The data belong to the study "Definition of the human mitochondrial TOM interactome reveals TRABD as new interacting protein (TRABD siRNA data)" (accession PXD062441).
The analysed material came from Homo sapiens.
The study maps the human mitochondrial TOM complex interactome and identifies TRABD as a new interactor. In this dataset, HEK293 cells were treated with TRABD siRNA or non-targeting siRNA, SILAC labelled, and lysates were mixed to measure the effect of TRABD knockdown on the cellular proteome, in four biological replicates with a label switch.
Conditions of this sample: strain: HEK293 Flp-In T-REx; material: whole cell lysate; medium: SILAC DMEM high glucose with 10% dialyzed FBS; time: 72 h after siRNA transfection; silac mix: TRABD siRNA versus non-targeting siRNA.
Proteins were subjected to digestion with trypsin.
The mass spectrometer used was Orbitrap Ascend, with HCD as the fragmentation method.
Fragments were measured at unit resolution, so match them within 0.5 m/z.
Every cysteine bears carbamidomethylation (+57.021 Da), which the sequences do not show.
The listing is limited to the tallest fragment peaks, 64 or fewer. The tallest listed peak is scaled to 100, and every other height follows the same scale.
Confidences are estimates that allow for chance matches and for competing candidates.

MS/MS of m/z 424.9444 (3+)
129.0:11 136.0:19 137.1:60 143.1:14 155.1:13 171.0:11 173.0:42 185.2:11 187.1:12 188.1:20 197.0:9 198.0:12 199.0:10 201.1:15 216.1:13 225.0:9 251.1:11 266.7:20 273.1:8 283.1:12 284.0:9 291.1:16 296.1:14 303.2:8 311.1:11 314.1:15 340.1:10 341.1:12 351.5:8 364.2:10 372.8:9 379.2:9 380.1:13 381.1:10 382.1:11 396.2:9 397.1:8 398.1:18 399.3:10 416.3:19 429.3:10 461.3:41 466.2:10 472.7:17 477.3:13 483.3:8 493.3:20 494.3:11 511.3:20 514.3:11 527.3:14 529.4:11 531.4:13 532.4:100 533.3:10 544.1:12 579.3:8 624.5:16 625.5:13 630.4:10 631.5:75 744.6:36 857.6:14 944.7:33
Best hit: NTISLLVAGLK[+8.0142]K[+8.0142]
How sure: near certain
Alternative assignments: -
Error: -2.7 ppm; Protein: Cytoplasmic dynein 1 heavy chain 1 (DYNC1H1, Q14204); Residues: 799-810; Species: Homo sapiens
Peak assignments: 532.4 (y5), 631.5 (y6), 137.1 (y1-H2O), 461.3 (y4), 744.6 (y7), 944.7 (y9), 511.3 (b5-H2O), 266.7 (y5^2), 416.3 (b4), 291.1 (y2), 857.6 (y8), 216.1 (b2), 155.1 (y1), 529.4 (y10^2 or b5), 429.3 (y8^2), 533.3 (y5+i), 372.8 (y7^2), 273.1 (y2-H2O)